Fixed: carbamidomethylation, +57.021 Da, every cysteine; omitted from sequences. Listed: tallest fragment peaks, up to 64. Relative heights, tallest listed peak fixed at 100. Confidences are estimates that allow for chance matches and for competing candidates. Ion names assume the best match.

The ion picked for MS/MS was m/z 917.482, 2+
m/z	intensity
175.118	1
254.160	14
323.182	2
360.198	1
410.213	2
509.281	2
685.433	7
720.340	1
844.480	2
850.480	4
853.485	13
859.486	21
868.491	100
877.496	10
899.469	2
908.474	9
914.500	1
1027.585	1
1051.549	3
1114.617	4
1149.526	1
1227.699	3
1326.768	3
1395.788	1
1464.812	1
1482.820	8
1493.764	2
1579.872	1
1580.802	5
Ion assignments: y1 at 175.118 | b2 at 254.160 | b3-H2O at 323.182 | y3 at 360.198 | b4-H3PO4 at 410.213 | b5-H3PO4 at 509.281 | y6 at 685.433 | b6 at 720.340 | precursor-H3PO4 2+ at 868.491 | precursor-H2O 2+ at 908.474 | y8 at 914.500 | y9 at 1027.585 | b10-H3PO4 at 1051.549 | y10 at 1114.617 | b10 at 1149.526 | y11 at 1227.699 | y12 at 1326.768 | y13-H3PO4 at 1395.788 | y14-H3PO4 at 1482.820 | y13 at 1493.764 | y15-H3PO4 at 1579.872 | y14 at 1580.802
Best hit: RPSS[Phospho]VLSLNDLLVGQR (confidence 0.80) or RPS[Phospho]SVLSLNDLLVGQR (confidence 0.15)
Positional isomers that this scan does not fully resolve.
Observed mass: 1832.949 Da

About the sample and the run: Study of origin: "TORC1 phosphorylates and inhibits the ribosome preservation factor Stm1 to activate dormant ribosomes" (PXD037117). Species in the dataset: Saccharomyces cerevisiae and Homo sapiens. Sample details: extract: phosphopeptides (Fe(III)-IMAC enrichment). Measurements were performed with Orbitrap Fusion Lumos as the instrument.